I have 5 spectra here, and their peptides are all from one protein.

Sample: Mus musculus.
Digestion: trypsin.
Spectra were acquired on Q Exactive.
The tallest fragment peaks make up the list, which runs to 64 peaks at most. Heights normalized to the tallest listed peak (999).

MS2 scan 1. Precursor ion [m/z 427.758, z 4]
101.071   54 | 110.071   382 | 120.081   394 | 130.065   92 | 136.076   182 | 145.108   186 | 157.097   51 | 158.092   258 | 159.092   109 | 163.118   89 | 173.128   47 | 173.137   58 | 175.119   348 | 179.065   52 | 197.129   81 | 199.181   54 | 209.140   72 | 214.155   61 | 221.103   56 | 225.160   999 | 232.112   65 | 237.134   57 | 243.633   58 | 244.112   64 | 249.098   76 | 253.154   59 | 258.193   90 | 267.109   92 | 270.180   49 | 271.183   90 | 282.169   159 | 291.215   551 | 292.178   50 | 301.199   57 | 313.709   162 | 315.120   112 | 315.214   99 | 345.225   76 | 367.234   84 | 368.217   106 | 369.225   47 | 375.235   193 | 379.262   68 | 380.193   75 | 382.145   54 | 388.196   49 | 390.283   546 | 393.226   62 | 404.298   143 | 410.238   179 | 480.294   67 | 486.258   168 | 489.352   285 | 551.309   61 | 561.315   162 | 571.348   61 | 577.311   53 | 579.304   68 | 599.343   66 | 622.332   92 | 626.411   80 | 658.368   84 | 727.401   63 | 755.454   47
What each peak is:
m/z 291.215: y_1 +K(+144.10)
m/z 390.283: y_2 +V
m/z 489.352: y_3 +V
m/z 626.411: y_4 +H
m/z 313.709: y_4++
m/z 755.454: y_5 +E
m/z 282.169: b_1 +(+144.10)-H
m/z 486.258: b_3 +FG
m/z 243.633: b_3++
m/z 599.343: b_4 +L
m/z 727.401: b_5 +Q
m/z 369.225: y_5-H2O++
m/z 571.348: a_4
m/z 380.193: LEH internal
m/z 101.071: immonium Q
m/z 110.071: immonium H
m/z 120.081: immonium F
m/z 145.108: whole tag
Assignment: (+144.10)-HFGLQILEHVVK(+144.10) (confidence 0.99)

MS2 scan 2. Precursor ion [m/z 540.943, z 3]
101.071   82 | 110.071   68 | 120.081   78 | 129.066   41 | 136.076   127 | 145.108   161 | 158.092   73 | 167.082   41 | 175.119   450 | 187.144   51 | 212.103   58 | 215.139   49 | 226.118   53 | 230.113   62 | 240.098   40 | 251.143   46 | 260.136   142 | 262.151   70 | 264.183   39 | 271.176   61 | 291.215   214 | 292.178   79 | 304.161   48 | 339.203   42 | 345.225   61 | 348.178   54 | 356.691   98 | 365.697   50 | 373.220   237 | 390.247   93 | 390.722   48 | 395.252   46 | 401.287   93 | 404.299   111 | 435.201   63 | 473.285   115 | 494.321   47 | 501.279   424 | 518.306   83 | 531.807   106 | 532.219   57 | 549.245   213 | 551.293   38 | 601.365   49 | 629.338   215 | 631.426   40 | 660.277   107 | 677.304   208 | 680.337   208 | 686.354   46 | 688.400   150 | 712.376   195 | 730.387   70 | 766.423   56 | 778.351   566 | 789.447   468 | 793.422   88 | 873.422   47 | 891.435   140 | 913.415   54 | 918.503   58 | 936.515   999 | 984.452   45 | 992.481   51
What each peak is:
m/z 175.119: y_1 +R
m/z 304.161: y_2 +E
m/z 435.201: y_3 +M
m/z 549.245: y_4 +N
m/z 677.304: y_5 +Q
m/z 778.351: y_6 +T
m/z 891.435: y_7 +L
m/z 992.481: y_8 +T
m/z 260.136: b_1 +(+144.10)-D
m/z 373.220: b_2 +I
m/z 501.279: b_3 +Q
m/z 629.338: b_4 +Q
m/z 730.387: b_5 +T
m/z 158.092: y_1-NH3
m/z 532.219: y_4-NH3
m/z 660.277: y_5-NH3
m/z 873.422: y_7-H2O
m/z 712.376: b_5-H2O
m/z 345.225: a_2
m/z 473.285: a_3
m/z 187.144: TL-CO internal
m/z 212.103: QT-H2O internal
m/z 215.139: TL internal
m/z 230.113: QT internal
m/z 101.071: immonium Q
m/z 145.108: whole tag
Assignment: (+144.10)-DIQQTLTQNMER (confidence 0.99)

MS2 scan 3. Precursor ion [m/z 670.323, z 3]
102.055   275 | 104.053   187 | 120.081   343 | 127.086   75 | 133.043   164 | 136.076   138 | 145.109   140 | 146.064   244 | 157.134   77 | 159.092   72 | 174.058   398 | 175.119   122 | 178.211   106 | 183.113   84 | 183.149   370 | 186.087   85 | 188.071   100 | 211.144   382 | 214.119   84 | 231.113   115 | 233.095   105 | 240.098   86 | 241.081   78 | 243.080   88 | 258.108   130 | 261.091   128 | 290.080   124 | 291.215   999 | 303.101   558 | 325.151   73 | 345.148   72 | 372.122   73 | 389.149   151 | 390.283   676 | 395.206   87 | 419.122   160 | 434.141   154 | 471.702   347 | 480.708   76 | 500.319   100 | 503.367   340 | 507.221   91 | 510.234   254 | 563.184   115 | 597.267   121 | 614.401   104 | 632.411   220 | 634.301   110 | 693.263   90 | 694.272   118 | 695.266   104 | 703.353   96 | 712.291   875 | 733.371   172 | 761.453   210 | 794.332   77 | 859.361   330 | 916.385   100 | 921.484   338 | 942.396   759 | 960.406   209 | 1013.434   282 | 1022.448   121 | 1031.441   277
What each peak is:
m/z 291.215: y_1 +K(+144.10)
m/z 390.283: y_2 +V
m/z 503.367: y_3 +L
m/z 632.411: y_4 +E
m/z 761.453: y_5 +E
m/z 921.484: y_6 +C(+57.02)
m/z 174.058: b_1 +(+42.01)-M
m/z 303.101: b_2 +E
m/z 434.141: b_3 +M
m/z 563.184: b_4 +E
m/z 614.401: y_4-H2O
m/z 146.064: a_1
m/z 389.149: MEQ internal
m/z 419.122: C(+57.02)EE internal
m/z 102.055: immonium E
m/z 104.053: immonium M
m/z 133.043: immonium C(cam)
m/z 145.109: whole tag
Assignment: (+42.01)-MEMEQVNALC(+57.02)EELVK(+144.10) (confidence 0.99)

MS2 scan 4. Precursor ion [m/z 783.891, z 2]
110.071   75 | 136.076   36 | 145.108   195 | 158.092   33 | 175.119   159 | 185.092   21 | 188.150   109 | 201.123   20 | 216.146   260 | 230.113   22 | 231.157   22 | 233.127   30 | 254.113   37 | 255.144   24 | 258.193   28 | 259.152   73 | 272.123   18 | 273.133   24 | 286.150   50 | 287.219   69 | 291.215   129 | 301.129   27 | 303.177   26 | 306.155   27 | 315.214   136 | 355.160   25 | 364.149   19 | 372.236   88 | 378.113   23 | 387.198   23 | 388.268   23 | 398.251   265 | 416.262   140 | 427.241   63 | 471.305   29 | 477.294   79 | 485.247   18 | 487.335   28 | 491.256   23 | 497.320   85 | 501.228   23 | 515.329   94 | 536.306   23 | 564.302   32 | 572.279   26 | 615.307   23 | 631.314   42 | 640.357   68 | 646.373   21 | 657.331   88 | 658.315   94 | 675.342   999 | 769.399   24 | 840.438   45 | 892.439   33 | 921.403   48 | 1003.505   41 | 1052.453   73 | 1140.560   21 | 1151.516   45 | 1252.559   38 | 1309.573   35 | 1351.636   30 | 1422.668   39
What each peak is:
m/z 175.119: y_1 +R
m/z 303.177: y_2 +Q
m/z 491.256: y_4 +ST
m/z 675.342: y_6 +PS
m/z 921.403: y_8 +MD
m/z 1052.453: y_9 +M
m/z 1151.516: y_10 +V
m/z 1252.559: y_11 +T
m/z 1351.636: y_12 +V
m/z 216.146: b_1 +(+144.10)-A
m/z 315.214: b_2 +V
m/z 416.262: b_3 +T
m/z 515.329: b_4 +V
m/z 646.373: b_5 +M
m/z 892.439: b_7 +MD
m/z 158.092: y_1-NH3
m/z 286.150: y_2-NH3
m/z 387.198: y_3-NH3
m/z 657.331: y_6-H2O
m/z 658.315: y_6-NH3
m/z 398.251: b_3-H2O
m/z 497.320: b_4-H2O
m/z 188.150: a_1
m/z 287.219: a_2
m/z 388.268: a_3
m/z 487.335: a_4
m/z 185.092: PS internal
m/z 201.123: VT internal
m/z 230.113: TQ internal
m/z 254.113: PSS-H2O internal
m/z 272.123: PSS internal
m/z 378.113: MMD internal
m/z 501.228: PSSTQ internal
m/z 145.108: whole tag
Assignment: (+144.10)-AVTVMMDPSSTQR (confidence 0.99)

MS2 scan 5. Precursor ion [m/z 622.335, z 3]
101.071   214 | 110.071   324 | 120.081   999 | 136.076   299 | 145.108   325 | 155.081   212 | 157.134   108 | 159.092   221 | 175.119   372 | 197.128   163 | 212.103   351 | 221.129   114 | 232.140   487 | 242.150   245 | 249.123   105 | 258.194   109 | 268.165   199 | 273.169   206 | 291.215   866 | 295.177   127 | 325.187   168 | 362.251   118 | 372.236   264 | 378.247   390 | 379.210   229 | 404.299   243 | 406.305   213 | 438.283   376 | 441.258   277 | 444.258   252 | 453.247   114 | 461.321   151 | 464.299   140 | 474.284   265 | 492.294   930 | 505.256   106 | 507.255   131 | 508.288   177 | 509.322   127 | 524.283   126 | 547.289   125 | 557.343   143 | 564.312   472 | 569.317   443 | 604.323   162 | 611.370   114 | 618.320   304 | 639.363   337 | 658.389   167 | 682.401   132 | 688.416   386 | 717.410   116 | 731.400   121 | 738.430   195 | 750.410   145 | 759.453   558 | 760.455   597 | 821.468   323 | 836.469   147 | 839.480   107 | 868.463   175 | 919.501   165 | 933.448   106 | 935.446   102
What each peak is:
m/z 291.215: y_1 +K(+144.10)
m/z 378.247: y_2 +S
m/z 564.312: y_4 +GE
m/z 750.410: y_6 +SV
m/z 258.194: b_1 +(+144.10)-L
m/z 492.294: b_3 +FS
m/z 639.363: b_4 +F
m/z 738.430: b_5 +V
m/z 839.480: b_6 +T
m/z 547.289: y_4-NH3
m/z 505.256: y_8-NH3++
m/z 474.284: b_3-H2O
m/z 821.468: b_6-H2O
m/z 464.299: a_3
m/z 611.370: a_4
m/z 120.081: immonium F
m/z 145.108: whole tag
Assignment: (+144.10)-LFSFVTFESVGESK(+144.10) (confidence 0.99)

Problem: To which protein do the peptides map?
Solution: Exportin-5 (Xpo5, Q924C1).

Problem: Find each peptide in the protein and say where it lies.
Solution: MEMEQVNALCEELVK (1-15), AVTVMMDPSSTQR (16-28), HFGLQILEHVVK (65-76), DIQQTLTQNMER (177-188), LFSFVTFESVGESK (577-590).

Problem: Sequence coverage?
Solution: Of 1204 residues, they cover 66 (5%).